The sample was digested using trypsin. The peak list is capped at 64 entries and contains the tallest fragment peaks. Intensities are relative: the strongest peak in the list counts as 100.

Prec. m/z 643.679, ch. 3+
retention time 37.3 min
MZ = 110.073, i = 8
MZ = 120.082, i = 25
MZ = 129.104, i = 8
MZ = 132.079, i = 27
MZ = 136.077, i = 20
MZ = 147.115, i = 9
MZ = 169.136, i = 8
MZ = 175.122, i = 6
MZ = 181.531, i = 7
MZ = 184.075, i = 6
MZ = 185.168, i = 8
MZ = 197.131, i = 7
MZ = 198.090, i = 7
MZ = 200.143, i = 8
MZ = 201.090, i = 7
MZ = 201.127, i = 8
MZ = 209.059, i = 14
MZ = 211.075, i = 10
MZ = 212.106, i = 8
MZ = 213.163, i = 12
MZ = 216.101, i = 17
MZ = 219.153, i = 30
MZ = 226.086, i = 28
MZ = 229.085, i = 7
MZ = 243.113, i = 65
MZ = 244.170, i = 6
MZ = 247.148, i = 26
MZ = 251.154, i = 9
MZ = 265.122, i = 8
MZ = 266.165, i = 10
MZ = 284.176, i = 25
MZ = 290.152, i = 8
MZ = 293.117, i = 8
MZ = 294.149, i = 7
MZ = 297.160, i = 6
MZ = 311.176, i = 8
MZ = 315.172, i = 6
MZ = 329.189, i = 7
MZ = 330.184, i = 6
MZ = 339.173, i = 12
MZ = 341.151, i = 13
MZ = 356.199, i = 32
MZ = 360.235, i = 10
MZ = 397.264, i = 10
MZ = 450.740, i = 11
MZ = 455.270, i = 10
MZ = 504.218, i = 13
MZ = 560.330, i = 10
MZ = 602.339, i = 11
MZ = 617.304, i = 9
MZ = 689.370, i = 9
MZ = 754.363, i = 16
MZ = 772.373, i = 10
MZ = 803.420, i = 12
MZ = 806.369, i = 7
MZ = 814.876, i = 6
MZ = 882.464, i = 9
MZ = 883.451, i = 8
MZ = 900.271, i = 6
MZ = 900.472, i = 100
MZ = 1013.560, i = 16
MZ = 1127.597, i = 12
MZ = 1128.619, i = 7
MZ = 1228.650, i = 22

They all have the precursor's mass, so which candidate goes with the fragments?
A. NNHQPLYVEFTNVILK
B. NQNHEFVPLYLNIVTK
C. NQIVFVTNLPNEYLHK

C; NQIVFVTNLPNEYLHK.

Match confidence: 99%
Marked peaks:
147.115	y1
284.176	y2
397.264	y3
560.330	y4
689.370	y5
803.420	y6
900.472	y7
450.740	y7(2+)
1013.560	y8
1127.597	y9
1228.650	y10
243.113	b2
356.199	b3
455.270	b4
602.339	b5
129.104	y1-18
266.165	y2-18
882.464	y7-18
226.086	b2-17
339.173	b3-17
883.451	b15-17(2+)
185.168	internal IV-28
198.090	internal TN-18
201.127	internal VT
212.106	internal PN
213.163	internal IV
216.101	internal TN
219.153	internal VF-28
247.148	internal VF
251.154	internal LH
265.122	internal EY-28
293.117	internal EY
297.160	internal VTN-18
311.176	internal TNL-18
315.172	internal VTN
329.189	internal TNL
341.151	internal PNE
360.235	internal IVF
504.218	internal PNEY
617.304	internal PNEYL
754.363	internal PNEYLH
110.073	immonium H
120.082	immonium F
136.077	immonium Y